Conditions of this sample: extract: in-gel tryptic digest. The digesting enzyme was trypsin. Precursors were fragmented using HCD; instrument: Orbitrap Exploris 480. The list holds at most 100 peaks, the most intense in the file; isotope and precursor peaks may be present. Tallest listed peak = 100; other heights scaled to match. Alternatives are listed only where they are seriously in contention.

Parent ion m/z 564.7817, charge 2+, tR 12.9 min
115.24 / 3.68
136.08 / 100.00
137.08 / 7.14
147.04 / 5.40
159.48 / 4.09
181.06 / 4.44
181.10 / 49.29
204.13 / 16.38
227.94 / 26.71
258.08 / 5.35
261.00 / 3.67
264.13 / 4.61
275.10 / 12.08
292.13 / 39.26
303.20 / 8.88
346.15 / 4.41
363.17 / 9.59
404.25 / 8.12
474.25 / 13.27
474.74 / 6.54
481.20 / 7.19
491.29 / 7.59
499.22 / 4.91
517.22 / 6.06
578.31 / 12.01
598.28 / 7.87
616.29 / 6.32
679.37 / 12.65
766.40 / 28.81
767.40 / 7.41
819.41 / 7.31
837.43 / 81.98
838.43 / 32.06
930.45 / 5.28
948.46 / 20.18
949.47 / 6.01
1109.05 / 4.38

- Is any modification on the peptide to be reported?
  No, there is none to report.

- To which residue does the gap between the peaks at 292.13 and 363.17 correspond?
  Here the gap is 71.04, a match for alanine (A) with its residue mass of 71.04.

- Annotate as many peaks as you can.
  * 136.08 = immonium Y
* 137.08 = immonium Y isotope
* 204.13 = y2
* 264.13 = a2
* 275.10 = b2-NH3
* 292.13 = b2
* 303.20 = y3
* 363.17 = b3
* 404.25 = y4
* 474.25 = y10-H2O²⁺
* 474.74 = y10-H2O²⁺ isotope
* 491.29 = y5
* 578.31 = y6
* 679.37 = y7
* 766.40 = y8
* 767.40 = y8 isotope
* 837.43 = y9
* 838.43 = y9 isotope
* 948.46 = y10-NH3
* 949.47 = y10-NH3 isotope

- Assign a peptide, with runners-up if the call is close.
  YQASTSSTVGK, probability 0.99

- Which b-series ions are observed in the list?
  b2 and b3.

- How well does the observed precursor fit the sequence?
  Using the theoretical m/z of 564.7802, one obtains an error of +2.6 ppm.

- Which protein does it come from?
  Serum deprivation-response protein (Cavin2, A0AAX6Q894, Heterocephalus glaber), residues 103 to 113; the same sequence is also encoded elsewhere (other genes: 1).

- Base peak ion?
  m/z 136.08 is labelled immonium Y, which refers to the immonium ion of tyrosine.